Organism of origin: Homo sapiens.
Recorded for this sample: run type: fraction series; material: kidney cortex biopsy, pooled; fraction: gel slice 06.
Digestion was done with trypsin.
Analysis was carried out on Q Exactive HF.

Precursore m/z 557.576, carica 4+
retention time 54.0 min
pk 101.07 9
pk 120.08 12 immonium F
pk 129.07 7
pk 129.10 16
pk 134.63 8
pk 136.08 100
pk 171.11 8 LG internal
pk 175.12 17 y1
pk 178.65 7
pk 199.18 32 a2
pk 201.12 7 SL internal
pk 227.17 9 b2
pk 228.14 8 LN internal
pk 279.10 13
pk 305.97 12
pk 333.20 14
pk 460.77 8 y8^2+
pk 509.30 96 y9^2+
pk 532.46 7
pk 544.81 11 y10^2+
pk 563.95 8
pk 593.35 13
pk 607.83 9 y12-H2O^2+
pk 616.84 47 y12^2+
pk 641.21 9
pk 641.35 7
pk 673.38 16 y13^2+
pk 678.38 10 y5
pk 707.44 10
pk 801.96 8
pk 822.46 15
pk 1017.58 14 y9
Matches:
1. LILNEVSLLGSAPGGKVEFKR (0.90)
Modifications: none; Backbone bonds with an ion: 8 of 20; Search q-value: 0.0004; Observed mass: 2226.275 Da; Order taken from the database: L3-L8, G10-S11, G14-K16, V17-K20